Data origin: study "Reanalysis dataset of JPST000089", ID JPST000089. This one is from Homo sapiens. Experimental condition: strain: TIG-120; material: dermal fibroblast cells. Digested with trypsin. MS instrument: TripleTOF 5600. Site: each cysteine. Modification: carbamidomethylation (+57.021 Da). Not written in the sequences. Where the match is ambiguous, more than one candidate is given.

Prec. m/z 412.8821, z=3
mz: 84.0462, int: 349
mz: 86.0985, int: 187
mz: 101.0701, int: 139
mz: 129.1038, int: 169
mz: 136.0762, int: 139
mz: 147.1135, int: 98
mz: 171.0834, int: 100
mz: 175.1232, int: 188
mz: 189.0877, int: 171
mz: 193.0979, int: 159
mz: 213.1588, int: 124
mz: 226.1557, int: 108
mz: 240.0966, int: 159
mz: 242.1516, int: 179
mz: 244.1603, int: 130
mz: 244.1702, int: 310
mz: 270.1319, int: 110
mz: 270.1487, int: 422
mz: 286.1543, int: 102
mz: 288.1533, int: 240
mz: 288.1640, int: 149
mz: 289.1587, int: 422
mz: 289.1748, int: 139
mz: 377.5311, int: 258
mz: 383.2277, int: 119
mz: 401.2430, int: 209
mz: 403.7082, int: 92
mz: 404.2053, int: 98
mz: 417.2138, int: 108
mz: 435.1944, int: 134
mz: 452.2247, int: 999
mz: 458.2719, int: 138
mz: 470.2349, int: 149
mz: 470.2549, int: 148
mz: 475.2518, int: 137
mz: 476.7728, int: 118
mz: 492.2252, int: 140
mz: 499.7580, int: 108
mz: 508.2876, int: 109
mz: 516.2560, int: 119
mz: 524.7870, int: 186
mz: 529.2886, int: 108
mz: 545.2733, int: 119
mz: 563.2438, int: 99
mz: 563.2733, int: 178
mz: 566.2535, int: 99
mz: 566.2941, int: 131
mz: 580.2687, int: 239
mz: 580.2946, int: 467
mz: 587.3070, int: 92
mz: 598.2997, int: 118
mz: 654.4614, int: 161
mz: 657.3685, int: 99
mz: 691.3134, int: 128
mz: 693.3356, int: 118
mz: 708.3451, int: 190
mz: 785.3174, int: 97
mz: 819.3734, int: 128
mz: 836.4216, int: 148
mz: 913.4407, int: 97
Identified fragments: Imm-Q-NH3 84.0462, Imm-L/I 86.0985, Imm-Q 101.0701, Imm-Y 136.0762, b2 189.0877, internal-VL 213.1588, internal-LQ 242.1516, b3-H2O 270.1487, b3 288.1533, y2 289.1587, b4-H2O 383.2277, b4 401.2430, y3-NH3 435.1944, y3 452.2247, y7 2+ 475.2518, y8 2+ 524.7870, b5 529.2886, y9-H2O 2+ 566.2941, y4 580.2946, b6 657.3685, y5-NH3 691.3134, y5 708.3451, y6-NH3 819.3734
Match: STVLQQQYNR (confident)
Share of listed intensity explained: 52%
Bond coverage: 7 of 9
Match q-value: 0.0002
Precursor neutral mass: 1235.624 Da
Stretches of unproven order: S1-T2, N9-R10